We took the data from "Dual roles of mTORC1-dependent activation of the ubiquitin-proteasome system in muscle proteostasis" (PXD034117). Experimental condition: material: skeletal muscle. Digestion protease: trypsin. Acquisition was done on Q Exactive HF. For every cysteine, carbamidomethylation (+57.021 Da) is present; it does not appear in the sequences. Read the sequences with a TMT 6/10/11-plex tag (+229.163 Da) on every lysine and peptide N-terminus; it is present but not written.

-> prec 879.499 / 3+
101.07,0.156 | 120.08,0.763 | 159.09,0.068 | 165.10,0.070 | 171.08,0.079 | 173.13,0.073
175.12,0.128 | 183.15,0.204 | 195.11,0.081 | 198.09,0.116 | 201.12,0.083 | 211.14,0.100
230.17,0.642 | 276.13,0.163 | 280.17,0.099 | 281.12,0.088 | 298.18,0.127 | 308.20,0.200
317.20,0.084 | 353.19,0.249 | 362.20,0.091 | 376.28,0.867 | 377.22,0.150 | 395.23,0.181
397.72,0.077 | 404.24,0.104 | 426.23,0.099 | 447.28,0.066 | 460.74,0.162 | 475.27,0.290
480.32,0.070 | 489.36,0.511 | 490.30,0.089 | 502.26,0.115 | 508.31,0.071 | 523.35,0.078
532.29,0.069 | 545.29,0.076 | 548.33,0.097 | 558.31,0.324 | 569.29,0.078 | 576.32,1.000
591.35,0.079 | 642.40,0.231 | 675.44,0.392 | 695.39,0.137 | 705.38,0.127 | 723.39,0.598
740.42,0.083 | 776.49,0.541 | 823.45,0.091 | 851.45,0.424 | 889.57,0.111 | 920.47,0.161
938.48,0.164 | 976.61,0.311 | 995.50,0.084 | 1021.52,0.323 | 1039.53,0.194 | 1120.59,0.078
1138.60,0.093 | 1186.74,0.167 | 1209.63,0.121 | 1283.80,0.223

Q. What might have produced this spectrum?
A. SSATFQSTVAGSPPISITWLK
Conf.: 0.99

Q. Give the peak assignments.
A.
101.07	imm(Q)
120.08	imm(F)
159.09	imm(W)
173.13	int. TV-CO
183.15	int. PI-CO
195.11	int. PP
201.12	int. TV
211.14	int. PI
230.17	intact tag
276.13	int. FQ
280.17	int. PIS-H2O
298.18	int. PIS
308.20	int. PPI
317.20	b1
376.28	y1
395.23	int. SPPI
404.24	b2
447.28	a3
475.27	b3
489.36	y2
508.31	int. PPISI
548.33	a4
558.31	b4-H2O
576.32	b4
642.40	y9²⁺
675.44	y3
695.39	a5
705.38	b5-H2O
723.39	b5
776.49	y4
823.45	a6
851.45	b6
889.57	y5
920.47	b7-H2O
938.48	b7
976.61	y6
1021.52	b8-H2O
1039.53	b8
1120.59	b9-H2O
1138.60	b9
1186.74	y8
1209.63	b10
1283.80	y9

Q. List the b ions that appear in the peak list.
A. b1, b2, b3, b4, b5, b6, b7, b8, b9 and b10.